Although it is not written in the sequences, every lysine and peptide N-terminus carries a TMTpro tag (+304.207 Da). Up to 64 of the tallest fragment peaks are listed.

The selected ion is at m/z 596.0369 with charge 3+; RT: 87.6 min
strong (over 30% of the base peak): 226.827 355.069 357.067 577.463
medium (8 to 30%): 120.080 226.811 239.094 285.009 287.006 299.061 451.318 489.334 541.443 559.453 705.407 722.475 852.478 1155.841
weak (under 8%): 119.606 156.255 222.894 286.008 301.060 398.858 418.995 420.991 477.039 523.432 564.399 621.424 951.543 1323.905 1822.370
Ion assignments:
120.080 → immonium F
451.318 → y1+
489.334 → b2+
564.399 → y2+
621.424 → y3+
705.407 → b4+
722.475 → y4+
852.478 → b5+
951.543 → b6+
Top hit: ALSEFVLTGIK
Match confidence: 0.99
Close rivals: none
Mods: only the fixed ones | Mass error: -0.5 ppm | Explained intensity: 15% | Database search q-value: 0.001 | Source protein: Pyruvate carboxylase (Bd3861, Q6MGR3) | Taxon: Bdellovibrio bacteriovorus | Observed mass: 1785.089 Da | Order not fixed by the main ion series: A1-L2, S3-E4

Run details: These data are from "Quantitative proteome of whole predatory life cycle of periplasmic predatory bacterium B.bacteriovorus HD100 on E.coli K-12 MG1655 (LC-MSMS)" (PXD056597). Material from Bdellovibrio bacteriovorus HD100 was analysed. Conditions of this sample: strain: HD100 and K-12 MG1655; material: cell pellet; genotype: wild type; medium: Ca/HEPES buffer. Cleavage enzyme: trypsin. Spectrometer: Orbitrap Fusion Lumos.